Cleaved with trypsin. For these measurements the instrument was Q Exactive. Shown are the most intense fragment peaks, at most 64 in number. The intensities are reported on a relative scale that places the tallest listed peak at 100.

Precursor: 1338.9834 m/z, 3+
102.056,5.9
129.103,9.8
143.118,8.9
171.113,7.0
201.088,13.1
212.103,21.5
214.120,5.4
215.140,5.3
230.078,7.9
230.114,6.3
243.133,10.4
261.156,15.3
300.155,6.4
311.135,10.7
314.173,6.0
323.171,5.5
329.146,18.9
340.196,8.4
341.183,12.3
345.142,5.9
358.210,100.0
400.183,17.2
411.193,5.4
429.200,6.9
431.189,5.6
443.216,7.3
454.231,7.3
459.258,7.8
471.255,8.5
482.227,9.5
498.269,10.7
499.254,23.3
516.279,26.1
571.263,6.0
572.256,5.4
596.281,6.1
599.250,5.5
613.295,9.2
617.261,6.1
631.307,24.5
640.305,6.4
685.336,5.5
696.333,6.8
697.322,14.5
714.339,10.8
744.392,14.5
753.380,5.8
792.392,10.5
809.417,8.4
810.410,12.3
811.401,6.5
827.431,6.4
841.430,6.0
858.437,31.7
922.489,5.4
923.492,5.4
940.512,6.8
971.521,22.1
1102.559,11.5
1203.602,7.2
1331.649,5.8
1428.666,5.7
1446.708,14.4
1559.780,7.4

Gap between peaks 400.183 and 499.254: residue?
Between the peaks lies a gap of 99.071, matching valine (V), for which the residue mass is 99.068.

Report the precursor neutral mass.
4013.928 Da, calculated as (m/z − 1.00728) × 3.

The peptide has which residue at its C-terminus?
K = lysine.

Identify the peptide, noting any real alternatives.
AVDNVNTIIAEELEGMDALEQAEIDQTMLNLDGTPNK, probability 0.99

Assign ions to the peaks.
imm. E (102.056); y1-18 (129.103); a2 (143.118); b2 (171.113); internal AE (201.088); internal PN (212.103); internal NV (214.120); internal TI (215.140); internal DN (230.078); internal QT (230.114); internal EL (243.133); y2 (261.156); internal LEG (300.155); internal IAE (314.173); internal VDN (329.146); y3-18 (340.196); y3-17 (341.183); internal DQT (345.142); y3 (358.210); b4 (400.183); internal ELEG (429.200); internal IAEE (443.216); y4 (459.258); a5 (471.255); b5-17 (482.227); y5-18 (498.269); b5 (499.254); y5 (516.279); b6 (613.295); y6 (631.307); b7-18 (696.333); b7-17 (697.322); b7 (714.339); y7 (744.392); b8-18 (809.417); b8-17 (810.410); b8 (827.431); y8 (858.437); b9-17 (923.492); b9 (940.512); y9 (971.521); y10 (1102.559); y11 (1203.602); y13 (1446.708); y14 (1559.780)

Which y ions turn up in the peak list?
y2, y3, y4, y5, y6, y7, y8, y9, y10, y11, y13 and y14.

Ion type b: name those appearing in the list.
b2, b4, b5, b6, b7, b8 and b9.

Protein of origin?
Enolase (eno, A0AA87NK67, Treponema medium), residues 67 to 103.